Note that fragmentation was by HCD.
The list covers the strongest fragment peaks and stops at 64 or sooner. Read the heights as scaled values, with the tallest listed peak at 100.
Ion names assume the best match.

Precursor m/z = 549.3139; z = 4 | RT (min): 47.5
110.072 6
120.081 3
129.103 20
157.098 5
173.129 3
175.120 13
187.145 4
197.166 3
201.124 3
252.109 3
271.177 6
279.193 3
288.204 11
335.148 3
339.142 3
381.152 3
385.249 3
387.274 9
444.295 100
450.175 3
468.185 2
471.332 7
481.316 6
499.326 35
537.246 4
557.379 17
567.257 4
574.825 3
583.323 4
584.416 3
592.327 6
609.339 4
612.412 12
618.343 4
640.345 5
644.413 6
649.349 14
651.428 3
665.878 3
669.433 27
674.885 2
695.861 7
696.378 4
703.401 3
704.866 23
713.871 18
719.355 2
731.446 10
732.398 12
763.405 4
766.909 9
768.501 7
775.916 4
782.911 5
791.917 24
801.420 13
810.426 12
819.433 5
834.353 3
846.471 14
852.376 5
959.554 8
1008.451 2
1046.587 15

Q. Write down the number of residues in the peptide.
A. 22 residues.

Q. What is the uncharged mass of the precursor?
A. 2193.226 Da, where the mass equals 4 times (m/z − 1.00728).

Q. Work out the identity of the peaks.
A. 175.12 (y1) | 288.20 (y2) | 387.27 (y3) | 444.30 (y4) | 557.38 (y5) | 279.19 (y5^2) | 644.41 (y6) | 731.45 (y7) | 846.47 (y8) | 959.55 (y9) | 1046.59 (y10) | 592.33 (y11^2) | 649.35 (y13^2) | 713.87 (y14^2) | 763.41 (y15^2) | 791.92 (y16^2) | 499.33 (b5) | 612.41 (b6) | 669.43 (b7) | 768.50 (b8) | 574.83 (b12^2) | 618.34 (b13^2) | 674.89 (b14^2) | 732.40 (b15^2) | 775.92 (b16^2) | 819.43 (b17^2) | 271.18 (y2-NH3) | 583.32 (y11-H2O^2) | 640.35 (y13-H2O^2) | 704.87 (y14-H2O^2) | 782.91 (y16-H2O^2) | 481.32 (b5-H2O) | 651.43 (b7-H2O) | 609.34 (b13-H2O^2) | 665.88 (b14-H2O^2) | 766.91 (b16-H2O^2) | 810.43 (b17-H2O^2) | 471.33 (a5) | 584.42 (a6) | 129.10 (int GV-CO) | 157.10 (int GV) | 173.13 (int SL-CO) | 201.12 (int SL) | 252.11 (int GGH) | 339.14 (int GGHS) | 381.15 (int EGGH) | 385.25 (int ASLI) | 110.07 (immonium H)

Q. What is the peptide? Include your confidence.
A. KVASLIGVEGGHSIDSSLGVLR (almost certain, 99%)

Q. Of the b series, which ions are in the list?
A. b5, b6, b7, b8, b12, b13, b14, b15, b16 and b17.